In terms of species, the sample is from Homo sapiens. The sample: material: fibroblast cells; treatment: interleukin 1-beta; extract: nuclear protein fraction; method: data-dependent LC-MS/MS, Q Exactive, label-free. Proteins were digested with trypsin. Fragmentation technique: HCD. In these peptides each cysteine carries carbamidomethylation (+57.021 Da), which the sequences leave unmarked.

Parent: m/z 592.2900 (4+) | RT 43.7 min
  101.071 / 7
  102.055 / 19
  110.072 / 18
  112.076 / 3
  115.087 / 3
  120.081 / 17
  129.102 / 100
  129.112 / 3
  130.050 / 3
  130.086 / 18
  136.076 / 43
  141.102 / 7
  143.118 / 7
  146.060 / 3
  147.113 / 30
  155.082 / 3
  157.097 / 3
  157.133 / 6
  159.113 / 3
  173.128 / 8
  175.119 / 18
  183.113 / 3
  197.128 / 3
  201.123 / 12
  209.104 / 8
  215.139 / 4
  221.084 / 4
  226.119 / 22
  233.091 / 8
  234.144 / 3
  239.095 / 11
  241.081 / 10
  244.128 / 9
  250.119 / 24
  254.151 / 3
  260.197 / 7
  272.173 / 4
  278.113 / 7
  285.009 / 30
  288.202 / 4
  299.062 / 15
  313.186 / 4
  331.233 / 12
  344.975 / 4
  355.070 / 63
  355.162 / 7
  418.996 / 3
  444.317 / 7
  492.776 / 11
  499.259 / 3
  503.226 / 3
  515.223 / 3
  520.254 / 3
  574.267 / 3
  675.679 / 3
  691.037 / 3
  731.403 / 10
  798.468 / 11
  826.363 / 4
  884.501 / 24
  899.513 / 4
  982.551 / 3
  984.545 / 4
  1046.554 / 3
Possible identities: {"NYNKAVEEEDKM(ox)TPEQLAIK": "fairly high, 90%"}
Modified residues: oxidation on M12 | Elemental formula: C101H164N26O37S | Theoretical neutral mass: 2365.1471 Da | Precursor error: -6.9 ppm | Explained intensity: 45% | Bonds covered: 9 of 19 | Protein: 26S proteasome non-ATPase regulatory subunit 14 (PSMD14, O00487) | Taxon: Homo sapiens | Residues whose order the peaks leave open: N1-Y2, N3-K4, A5-K11, P14-Q16
Peak identities:
129.10	y1-H2O
136.08	imm. Y
147.11	y1
250.12	a2
102.06	imm. E
130.09	y1-NH3
331.23	y3
798.47	y7
260.20	y2
444.32	y4
101.07	imm. Q
355.16	int PEQ
278.11	b2
899.51	y8
313.19	int QLA
982.55	y9-CH4SO
503.23	b4-NH3
574.27	b5-NH3
520.25	b4
1046.55	y9